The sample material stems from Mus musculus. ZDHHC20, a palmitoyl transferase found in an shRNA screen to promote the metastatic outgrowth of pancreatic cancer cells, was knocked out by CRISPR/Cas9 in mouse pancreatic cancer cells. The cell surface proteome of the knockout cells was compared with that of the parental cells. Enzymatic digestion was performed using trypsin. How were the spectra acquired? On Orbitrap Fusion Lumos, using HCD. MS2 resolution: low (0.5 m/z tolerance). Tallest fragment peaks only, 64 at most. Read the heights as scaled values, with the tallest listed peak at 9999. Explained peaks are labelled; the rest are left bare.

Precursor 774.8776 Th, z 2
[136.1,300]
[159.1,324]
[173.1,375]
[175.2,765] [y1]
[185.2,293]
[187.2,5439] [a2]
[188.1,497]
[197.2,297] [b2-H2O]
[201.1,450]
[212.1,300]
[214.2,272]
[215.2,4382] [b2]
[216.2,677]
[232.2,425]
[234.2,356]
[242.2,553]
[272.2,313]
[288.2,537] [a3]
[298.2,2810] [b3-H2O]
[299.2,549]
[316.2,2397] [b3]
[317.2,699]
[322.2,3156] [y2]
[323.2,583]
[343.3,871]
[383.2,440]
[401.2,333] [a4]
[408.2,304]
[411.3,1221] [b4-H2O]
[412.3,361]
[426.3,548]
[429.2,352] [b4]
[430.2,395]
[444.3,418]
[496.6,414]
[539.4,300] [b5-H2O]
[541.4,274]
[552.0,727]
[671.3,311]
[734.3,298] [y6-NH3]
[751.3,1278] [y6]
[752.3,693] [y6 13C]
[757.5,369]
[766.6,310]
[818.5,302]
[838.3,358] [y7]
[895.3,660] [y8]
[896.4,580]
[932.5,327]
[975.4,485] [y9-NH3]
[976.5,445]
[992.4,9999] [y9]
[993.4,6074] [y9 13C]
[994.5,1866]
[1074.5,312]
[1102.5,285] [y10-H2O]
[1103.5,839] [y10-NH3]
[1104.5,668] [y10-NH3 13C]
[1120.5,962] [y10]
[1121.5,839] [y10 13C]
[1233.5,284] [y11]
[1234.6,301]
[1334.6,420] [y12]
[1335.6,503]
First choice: TITLQPGSPCNDFR
Confidence: very strong
Mods: none; Chemical formula: C66H105N19O22S; Monoisotopic mass: 1547.7402 Da; Explained intensity: 73%; Backbone bonds with an ion: 9 of 13; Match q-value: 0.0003; Order taken from the database: T1-I2, P9-D12